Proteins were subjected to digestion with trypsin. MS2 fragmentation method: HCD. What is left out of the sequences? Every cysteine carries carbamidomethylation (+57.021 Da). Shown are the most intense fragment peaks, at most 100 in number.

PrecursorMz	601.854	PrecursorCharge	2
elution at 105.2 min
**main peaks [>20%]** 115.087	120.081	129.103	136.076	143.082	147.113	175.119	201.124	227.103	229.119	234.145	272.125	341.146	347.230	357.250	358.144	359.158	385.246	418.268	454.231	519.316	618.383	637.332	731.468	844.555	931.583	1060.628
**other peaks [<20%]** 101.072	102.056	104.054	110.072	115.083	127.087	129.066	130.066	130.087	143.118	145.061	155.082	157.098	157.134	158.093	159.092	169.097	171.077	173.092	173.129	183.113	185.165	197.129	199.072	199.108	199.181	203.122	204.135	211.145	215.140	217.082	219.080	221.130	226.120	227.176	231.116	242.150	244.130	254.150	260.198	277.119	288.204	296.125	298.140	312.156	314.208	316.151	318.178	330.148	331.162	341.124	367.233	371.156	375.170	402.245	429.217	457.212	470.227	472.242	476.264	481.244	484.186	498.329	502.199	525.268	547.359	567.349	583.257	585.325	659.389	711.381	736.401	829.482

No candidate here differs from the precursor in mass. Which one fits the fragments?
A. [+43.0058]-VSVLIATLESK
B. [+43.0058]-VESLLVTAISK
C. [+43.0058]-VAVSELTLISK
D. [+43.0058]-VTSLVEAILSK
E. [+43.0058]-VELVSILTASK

Option: B; peptide: [+43.0058]-VESLLVTAISK.

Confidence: 99%
Fragment ions: 102.06 is imm(E), 115.09 is a1+, 129.10 is y1-H2O+, 130.09 is y1-NH3+, 143.08 is b1+, 147.11 is y1+, 155.08 is internal TA-H2O, 173.09 is internal TA, 173.13 is internal SL-CO, 183.11 is internal SL-H2O, 199.07 is internal ES-H2O, 199.18 is internal LL-CO, 201.12 is internal SL, 217.08 is internal ES, 227.18 is internal LL, 234.15 is y2+, 244.13 is a2+, 272.13 is b2+, 314.21 is internal SLL, 331.16 is a3+, 341.15 is b3-H2O+, 347.23 is y3+, 359.16 is b3+, 385.25 is internal LVTA, 418.27 is y4+, 454.23 is b4-H2O+, 472.24 is b4+, 519.32 is y5+, 585.33 is b5+, 618.38 is y6+, 731.47 is y7+, 844.56 is y8+, 931.58 is y9+, 1060.63 is y10+